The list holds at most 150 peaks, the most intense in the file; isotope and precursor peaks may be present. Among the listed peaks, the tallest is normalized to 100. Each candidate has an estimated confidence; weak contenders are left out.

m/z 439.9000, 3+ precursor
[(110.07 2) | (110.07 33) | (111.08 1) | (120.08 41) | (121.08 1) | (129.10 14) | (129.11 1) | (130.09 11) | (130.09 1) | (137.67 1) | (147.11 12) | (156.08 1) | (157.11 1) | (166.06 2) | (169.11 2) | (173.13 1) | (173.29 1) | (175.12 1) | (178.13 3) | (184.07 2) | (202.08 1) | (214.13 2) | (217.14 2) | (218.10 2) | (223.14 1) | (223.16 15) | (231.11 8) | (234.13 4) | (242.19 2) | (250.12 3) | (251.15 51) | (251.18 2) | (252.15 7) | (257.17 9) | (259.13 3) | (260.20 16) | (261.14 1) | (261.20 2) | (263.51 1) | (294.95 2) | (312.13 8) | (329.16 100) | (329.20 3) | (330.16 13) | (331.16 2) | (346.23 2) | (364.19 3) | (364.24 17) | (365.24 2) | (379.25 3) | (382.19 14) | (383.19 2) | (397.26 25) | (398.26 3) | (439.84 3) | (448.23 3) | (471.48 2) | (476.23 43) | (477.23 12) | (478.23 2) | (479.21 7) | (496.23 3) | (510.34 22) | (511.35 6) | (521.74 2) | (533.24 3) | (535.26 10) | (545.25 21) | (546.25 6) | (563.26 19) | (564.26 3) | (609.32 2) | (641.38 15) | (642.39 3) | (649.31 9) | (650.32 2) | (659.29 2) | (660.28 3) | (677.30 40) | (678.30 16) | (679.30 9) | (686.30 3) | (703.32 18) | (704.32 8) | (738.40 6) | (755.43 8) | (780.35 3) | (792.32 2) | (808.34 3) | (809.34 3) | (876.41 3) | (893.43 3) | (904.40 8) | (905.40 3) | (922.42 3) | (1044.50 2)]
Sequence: RGDFSNMLHLK
Certainty: 90%
Modified residues: none
Precursor error: +9.3 ppm
Backbone bonds with an ion: 9 of 10
Protein's organism: Homo sapiens
Observed mass: 1316.678 Da
Order taken from the database: R1-G2
Fragment assignments:
y(1): 147.11
y(2): 260.20
y(3): 397.26
y(4): 510.34
y(5): 641.38
y(6): 755.43
b(2): 214.13
b(3): 329.16
b(4): 476.23
b(5): 563.26
b(6): 677.30
b(7): 808.34
y(1)-H2O: 129.10
y(1)-NH3: 130.09
y(2)-H2O: 242.19
y(3)-H2O: 379.25
y(6)-NH3: 738.40
b(3)-NH3: 312.13
b(3)-H2O^2: 156.08
b(5)-H2O: 545.25
b(6)-H2O: 659.29
b(6)-NH3: 660.28
b(8)-NH3: 904.40
a(4): 448.23
a(5): 535.26
a(6): 649.31
a(7): 780.35
int(SN-H2O): 184.07
int(SN): 202.08
int(LH-CO): 223.16
int(LH): 251.15
int(LHL): 364.24
int(MLH): 382.19
int(NMLH): 496.23
Imm-H: 110.07
Imm-F: 120.08
Imm-H iso1: 111.08
Imm-F iso1: 121.08
int(LH) iso1: 252.15
y(2) iso1: 261.20
b(3) iso1: 330.16
int(LHL) iso1: 365.24
int(MLH) iso1: 383.19
y(3) iso1: 398.26
b(4) iso1: 477.23
b(4) iso2: 478.23
y(4) iso1: 511.35
b(5)-H2O iso1: 546.25
b(5) iso1: 564.26
y(5) iso1: 642.39
a(6) iso1: 650.32
b(7) iso1: 809.34
b(8)-NH3 iso1: 905.40

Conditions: Species: Homo sapiens. Digestion enzyme: trypsin. Fragmented by HCD.